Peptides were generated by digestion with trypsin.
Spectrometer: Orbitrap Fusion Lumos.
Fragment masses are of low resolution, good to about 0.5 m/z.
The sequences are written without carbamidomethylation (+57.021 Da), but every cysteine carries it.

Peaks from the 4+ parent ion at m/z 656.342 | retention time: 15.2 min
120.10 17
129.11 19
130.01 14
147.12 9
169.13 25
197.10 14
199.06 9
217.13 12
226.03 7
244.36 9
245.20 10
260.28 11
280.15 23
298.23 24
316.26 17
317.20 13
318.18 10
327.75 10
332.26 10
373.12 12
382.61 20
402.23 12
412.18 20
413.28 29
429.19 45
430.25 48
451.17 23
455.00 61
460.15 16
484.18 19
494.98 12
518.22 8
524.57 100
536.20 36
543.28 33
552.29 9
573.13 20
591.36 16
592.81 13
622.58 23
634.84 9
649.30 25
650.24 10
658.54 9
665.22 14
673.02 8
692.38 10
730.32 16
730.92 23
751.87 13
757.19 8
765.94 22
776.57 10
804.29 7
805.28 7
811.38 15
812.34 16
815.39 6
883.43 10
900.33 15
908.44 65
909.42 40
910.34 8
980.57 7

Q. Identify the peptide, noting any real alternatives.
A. KDPHGFFAFPVTDAIAPGYSMIIK
Match confidence: 99%

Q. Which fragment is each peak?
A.
120.10,immonium F
129.11,y1-H2O+
147.12,y1+
226.03,b2-H2O+
260.28,y2+
373.12,y3+
455.00,y8++
460.15,b4-H2O+
518.22,b5-NH3+
524.57,b9++
591.36,y5+
622.58,b11++
665.22,b6-NH3+
673.02,b12++
730.32,b13++
765.94,b14++
811.38,y7+
812.34,b7-NH3+
883.43,b8-NH3+
900.33,b8+
908.44,y8+
909.42,y8+ isotope